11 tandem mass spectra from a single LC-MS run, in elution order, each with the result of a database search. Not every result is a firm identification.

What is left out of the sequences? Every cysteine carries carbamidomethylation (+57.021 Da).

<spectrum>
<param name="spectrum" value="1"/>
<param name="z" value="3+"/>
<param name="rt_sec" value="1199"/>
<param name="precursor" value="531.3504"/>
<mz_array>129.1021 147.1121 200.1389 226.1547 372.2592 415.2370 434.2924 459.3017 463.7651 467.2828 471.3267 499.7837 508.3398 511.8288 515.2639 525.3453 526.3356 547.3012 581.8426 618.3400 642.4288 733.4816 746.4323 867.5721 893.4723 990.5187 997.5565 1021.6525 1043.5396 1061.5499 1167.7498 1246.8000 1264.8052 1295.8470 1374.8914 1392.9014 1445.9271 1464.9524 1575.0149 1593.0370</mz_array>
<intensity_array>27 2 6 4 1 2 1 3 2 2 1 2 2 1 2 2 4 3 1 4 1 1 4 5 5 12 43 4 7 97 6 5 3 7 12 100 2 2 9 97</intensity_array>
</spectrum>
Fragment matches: y1 = 147.1121, y3 = 372.2592, y6 = 642.4288, y8 = 867.5721, y8^2 = 434.2924, y11 = 1167.7498, y12 = 1295.8470, y13 = 1392.9014, b2 = 200.1389, b5 = 526.3356, b10 = 1021.6525, b14 = 1445.9271, y1-H2O = 129.1021, y13-H2O = 1374.8914, p-H2O^3 = 525.3453
Peptide: AKPKTAKPKAAKPKK
ID confidence: 99%
Modified residues: none
Formula: C73H134N22O17
Monoisotopic mass: 1591.0297 Da
Protein match: Histone H1.4 (H1-4, P10412)
Stretches of unproven order: A1-K2, A6-K7, P8-K9, A11-K12, P13-K14

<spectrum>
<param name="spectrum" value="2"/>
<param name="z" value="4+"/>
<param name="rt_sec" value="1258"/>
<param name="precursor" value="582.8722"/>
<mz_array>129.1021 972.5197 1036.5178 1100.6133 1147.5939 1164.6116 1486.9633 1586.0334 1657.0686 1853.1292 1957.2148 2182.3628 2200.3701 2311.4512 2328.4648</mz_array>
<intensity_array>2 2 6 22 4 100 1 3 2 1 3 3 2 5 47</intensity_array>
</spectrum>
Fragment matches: y22 = 2200.3701, b14 = 1486.9633, b15 = 1586.0334, b16 = 1657.0686, b20 = 1957.2148, b22 = 2182.3628, y1-H2O = 129.1021, p = 2328.4648
Peptide: KPRKPAGAAKKPKKVAGAATPKK
ID confidence: 90%
Modified residues: none
Formula: C105H190N34O25
Monoisotopic mass: 2327.4641 Da
Protein match: Histone H1.3 (H1-3, P16402)
Stretches of unproven order: P2-K14, G17-T20, P21-K22

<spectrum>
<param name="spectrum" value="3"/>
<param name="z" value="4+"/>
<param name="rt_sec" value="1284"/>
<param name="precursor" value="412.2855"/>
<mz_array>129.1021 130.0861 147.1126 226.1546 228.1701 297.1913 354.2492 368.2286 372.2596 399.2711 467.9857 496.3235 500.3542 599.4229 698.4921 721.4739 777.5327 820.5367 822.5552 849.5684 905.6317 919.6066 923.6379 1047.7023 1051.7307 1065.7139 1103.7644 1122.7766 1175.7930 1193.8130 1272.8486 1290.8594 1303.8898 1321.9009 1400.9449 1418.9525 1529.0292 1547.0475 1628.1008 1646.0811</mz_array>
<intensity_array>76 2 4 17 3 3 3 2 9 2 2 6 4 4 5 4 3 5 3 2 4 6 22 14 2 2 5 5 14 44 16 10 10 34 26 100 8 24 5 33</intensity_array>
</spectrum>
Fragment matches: y1 = 147.1126, y3 = 372.2596, y4 = 500.3542, y5 = 599.4229, y6 = 698.4921, y8 = 923.6379, y9 = 1051.7307, y10 = 1122.7766, y11 = 1193.8130, y12 = 1321.9009, y13 = 1418.9525, y14 = 1547.0475, b2 = 228.1701, b8 = 820.5367, b10 = 1047.7023, y1-H2O = 129.1021, y1-NH3 = 130.0861, y3-H2O = 354.2492, int(KP) = 226.1546, int(PKA) = 297.1913, int(PKAA) = 368.2286, int(KAAK) = 399.2711, int(PKAAK) = 496.3235
Peptide: VKPKAAKPKVVKPKK
ID confidence: 99%
Modified residues: none
Formula: C78H144N22O16
Monoisotopic mass: 1645.1131 Da
Protein match: Histone H1.2 (H1-2, P16403)
Stretches of unproven order: P13-K14

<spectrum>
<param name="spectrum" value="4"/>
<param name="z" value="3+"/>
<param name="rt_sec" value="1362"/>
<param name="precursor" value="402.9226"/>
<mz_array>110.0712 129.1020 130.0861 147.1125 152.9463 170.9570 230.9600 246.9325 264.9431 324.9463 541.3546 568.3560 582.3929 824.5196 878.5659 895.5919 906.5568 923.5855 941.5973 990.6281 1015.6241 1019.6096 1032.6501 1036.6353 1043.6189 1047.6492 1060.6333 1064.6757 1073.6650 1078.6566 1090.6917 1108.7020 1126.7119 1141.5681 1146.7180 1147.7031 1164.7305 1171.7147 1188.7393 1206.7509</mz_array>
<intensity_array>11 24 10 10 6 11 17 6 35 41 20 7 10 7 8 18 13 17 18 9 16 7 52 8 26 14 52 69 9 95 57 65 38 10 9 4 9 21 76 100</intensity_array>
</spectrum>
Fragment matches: -
Peptide: unassigned

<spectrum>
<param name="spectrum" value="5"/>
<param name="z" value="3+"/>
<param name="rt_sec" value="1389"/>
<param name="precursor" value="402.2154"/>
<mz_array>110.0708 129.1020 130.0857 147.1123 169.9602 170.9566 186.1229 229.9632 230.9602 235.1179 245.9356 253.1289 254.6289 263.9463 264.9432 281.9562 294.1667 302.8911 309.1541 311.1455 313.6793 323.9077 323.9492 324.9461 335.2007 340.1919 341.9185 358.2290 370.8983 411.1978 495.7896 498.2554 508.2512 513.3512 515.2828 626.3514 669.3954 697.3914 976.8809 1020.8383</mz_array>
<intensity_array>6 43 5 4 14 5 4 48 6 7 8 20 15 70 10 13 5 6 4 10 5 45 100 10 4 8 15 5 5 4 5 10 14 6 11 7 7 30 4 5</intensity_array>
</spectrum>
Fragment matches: y2 = 253.1289, y4 = 411.1978, y5 = 508.2512, y5^2 = 254.6289, b2 = 294.1667, b4 = 498.2554, b5 = 626.3514, b5^2 = 313.6793, b6 = 697.3914, y2-H2O = 235.1179, b6-H2O^2 = 340.1919, a6 = 669.3954, immonium H = 110.0708
Peptide: RHFGKAPGTPH
ID confidence: 95%
Modified residues: none
Formula: C54H81N19O13
Monoisotopic mass: 1203.6261 Da
Protein match: Large ribosomal subunit protein eL18 (RPL18, Q07020)
Stretches of unproven order: R1-H2, F3-G4, G8-T9, P10-H11

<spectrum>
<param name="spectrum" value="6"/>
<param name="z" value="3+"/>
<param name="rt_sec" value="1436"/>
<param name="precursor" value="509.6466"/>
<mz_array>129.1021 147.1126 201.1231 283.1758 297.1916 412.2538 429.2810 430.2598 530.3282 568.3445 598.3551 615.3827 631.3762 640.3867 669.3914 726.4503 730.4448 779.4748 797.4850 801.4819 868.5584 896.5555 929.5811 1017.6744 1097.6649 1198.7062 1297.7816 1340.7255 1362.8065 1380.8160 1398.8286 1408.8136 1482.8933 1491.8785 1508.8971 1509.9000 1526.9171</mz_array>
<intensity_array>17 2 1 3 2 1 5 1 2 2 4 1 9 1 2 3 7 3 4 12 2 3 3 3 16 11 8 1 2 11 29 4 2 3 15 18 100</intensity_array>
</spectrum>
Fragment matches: y1 = 147.1126, y4 = 429.2810, y5 = 530.3282, y6 = 631.3762, y7 = 730.4448, y8 = 801.4819, y9 = 929.5811, y11 = 1097.6649, y12 = 1198.7062, y13 = 1297.7816, y14 = 1398.8286, b6 = 598.3551, b7 = 726.4503, b8 = 797.4850, b9 = 896.5555, b14 = 1380.8160, y1-H2O = 129.1021, y13-H2O^2 = 640.3867, b4-H2O = 412.2538, b8-H2O = 779.4748, b14-H2O = 1362.8065, a9 = 868.5584, p = 1526.9171, int(TV) = 201.1231, int(PGK) = 283.1758, int(PAK) = 297.1916, int(PAKAVT) = 568.3445
Peptide: KTVTPAKAVTTPGKK
ID confidence: 99%
Modified residues: none
Formula: C68H123N19O20
Monoisotopic mass: 1525.9192 Da
Protein match: Nucleolin (NCL, P19338)
Stretches of unproven order: P5-A6, P12-K14

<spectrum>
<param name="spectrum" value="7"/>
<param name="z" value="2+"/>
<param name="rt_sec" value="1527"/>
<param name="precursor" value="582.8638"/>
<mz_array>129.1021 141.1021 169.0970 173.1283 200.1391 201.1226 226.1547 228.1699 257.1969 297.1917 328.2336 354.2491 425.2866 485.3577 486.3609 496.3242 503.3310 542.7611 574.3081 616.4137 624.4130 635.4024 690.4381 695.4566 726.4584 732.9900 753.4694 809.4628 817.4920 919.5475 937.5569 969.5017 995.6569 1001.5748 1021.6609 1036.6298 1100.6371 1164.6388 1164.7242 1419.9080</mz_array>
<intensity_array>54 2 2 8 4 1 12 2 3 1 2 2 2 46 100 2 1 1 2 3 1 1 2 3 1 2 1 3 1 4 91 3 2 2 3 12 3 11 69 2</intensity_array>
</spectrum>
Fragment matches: y4 = 503.3310, y5 = 616.4137, y6 = 753.4694, y8 = 937.5569, y9 = 1036.6298, b2 = 228.1699, y1-H2O = 129.1021, y8-H2O = 919.5475, b9-NH3 = 1001.5748, p = 1164.7242
Peptide: KVPSHLLRSK
ID confidence: 99%
Modified residues: none
Formula: C52H93N17O13
Monoisotopic mass: 1163.7139 Da
Protein match: Double-stranded RNA-specific editase 1 (ADARB1, P78563)
Stretches of unproven order: P3-S4, L7-K10

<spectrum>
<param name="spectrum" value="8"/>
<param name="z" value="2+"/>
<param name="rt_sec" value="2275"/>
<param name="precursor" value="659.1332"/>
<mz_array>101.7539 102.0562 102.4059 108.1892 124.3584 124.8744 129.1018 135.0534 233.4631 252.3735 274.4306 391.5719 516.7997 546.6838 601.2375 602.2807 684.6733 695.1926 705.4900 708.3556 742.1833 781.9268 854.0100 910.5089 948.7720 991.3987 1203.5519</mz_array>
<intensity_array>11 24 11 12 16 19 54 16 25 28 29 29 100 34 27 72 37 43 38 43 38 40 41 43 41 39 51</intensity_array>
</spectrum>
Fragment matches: -
Peptide: no reliable match

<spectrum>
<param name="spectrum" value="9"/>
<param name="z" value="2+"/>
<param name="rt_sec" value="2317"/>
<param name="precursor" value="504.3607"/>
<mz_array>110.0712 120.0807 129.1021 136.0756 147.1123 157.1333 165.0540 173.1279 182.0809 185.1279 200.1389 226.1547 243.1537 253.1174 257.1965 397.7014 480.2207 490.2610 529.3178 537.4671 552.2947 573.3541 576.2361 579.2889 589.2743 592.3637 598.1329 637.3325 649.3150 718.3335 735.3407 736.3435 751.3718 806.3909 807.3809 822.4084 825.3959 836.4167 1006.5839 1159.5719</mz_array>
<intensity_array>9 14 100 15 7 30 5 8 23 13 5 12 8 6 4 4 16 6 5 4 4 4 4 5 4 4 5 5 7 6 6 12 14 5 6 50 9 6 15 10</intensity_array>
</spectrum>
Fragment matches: -
Peptide: unknown

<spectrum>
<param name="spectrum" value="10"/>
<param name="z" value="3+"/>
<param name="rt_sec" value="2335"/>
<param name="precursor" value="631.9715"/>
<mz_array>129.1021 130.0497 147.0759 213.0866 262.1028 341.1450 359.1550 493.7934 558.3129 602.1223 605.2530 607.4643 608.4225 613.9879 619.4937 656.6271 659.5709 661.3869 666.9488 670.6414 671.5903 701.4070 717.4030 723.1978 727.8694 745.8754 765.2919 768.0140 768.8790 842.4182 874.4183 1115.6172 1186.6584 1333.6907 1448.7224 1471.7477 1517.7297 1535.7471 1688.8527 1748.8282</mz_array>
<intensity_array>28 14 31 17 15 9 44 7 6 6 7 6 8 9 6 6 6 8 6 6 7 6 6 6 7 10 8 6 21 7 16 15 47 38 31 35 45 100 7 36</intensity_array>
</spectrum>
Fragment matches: y1 = 147.0759, y2 = 262.1028, y3 = 359.1550, b5 = 608.4225, b8^2 = 493.7934, b9 = 1115.6172, b9^2 = 558.3129, b10 = 1186.6584, b11 = 1333.6907, b12 = 1448.7224, b13 = 1535.7471, b15^2 = 874.4183, y1-NH3 = 130.0497, y3-H2O = 341.1450, b13-CH4SO = 1471.7477, b13-H2O = 1517.7297, int(PD) = 213.0866
Peptide: PKRIITYNEAM[+15.9949]DSPDQ
ID confidence: 90%
Lower-ranked matches: KPRIITYNEAM[+15.9949]DSPDQ - 10%
Modified residues: oxidation on M11
Formula: C80H128N22O29S
Monoisotopic mass: 1892.8938 Da
Protein match: FMR1-interacting protein NUFIP2 (NUFIP2, Q7Z417)
Stretches of unproven order: P1-I5, T6-N8

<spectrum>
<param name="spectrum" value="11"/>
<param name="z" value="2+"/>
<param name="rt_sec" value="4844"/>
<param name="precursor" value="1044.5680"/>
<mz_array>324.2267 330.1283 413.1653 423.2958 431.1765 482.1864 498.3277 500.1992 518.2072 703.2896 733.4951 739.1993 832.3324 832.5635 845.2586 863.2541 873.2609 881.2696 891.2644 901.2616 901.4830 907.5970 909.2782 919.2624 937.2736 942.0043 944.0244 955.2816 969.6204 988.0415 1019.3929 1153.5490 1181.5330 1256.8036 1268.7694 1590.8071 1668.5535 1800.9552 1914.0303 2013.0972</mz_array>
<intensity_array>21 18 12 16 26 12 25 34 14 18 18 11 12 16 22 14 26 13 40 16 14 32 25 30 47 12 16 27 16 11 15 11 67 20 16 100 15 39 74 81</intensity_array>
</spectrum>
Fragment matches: y5 = 498.3277, y9 = 907.5970, y12 = 1256.8036, y19^2 = 988.0415, b3 = 330.1283, b4 = 431.1765, b5 = 518.2072, b7 = 703.2896, b8 = 832.3324, b11 = 1181.5330, b15 = 1590.8071, b17 = 1800.9552, b18 = 1914.0303, b19 = 2013.0972, b4-H2O = 413.1653, b5-H2O = 500.1992, a11 = 1153.5490, int(LPL) = 324.2267, int(PLIV) = 423.2958
Peptide: [+42.0106]-ATDTSQGELVHPKALPLIVG
ID confidence: 99%
Modified residues: acetylation on the N-terminus
Formula: C93H154N24O30
Monoisotopic mass: 2087.1263 Da
Protein match: Heterochromatin protein 1-binding protein 3 (HP1BP3, Q5SSJ5)
Stretches of unproven order: T2-D3, Q6-G7, L9-H11, P12-L15, P16-L17

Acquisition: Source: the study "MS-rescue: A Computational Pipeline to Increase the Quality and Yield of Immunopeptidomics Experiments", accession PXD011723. The sample derives from Homo sapiens. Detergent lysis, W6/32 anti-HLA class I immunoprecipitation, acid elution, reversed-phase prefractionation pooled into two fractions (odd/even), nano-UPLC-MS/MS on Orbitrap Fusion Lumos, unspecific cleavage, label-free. No digest: the peptides were measured without adding a protease. Instrument used: Orbitrap Fusion Lumos.